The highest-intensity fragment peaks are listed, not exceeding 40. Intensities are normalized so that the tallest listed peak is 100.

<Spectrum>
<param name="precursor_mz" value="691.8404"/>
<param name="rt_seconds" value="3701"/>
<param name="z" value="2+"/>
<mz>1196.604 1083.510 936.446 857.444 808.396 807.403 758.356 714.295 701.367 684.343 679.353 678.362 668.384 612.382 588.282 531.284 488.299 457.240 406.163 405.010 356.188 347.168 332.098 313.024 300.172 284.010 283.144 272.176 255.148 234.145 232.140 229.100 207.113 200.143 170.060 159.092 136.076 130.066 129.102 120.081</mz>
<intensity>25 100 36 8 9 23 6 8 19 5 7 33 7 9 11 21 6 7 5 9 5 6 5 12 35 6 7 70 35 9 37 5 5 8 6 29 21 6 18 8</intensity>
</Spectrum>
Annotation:
mz,ion
232.140,y2
347.168,y3
531.284,y5
678.362,y6
807.403,y7
936.446,y8
1083.510,y9
1196.604,y10
300.172,b2
272.176,a2
406.163,internal-FEE
120.081,immonium F
159.092,immonium W
Sequence: WLFEEFAIDGR (prob. 0.99)
PTMs: none
Molecular formula: C66H91N15O18
Precursor mass error: -0.3 ppm
Share of listed intensity explained: 62%
Backbone bonds with an ion: 8 of 10
Protein match: DNA polymerase subunit gamma-1 (POLG, P54098)
Location: 1118-1128
Taxon: Homo sapiens
Measured neutral mass: 1381.666 Da

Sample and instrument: organism=Homo sapiens. Cleaved with trypsin. The fragmentation method was HCD.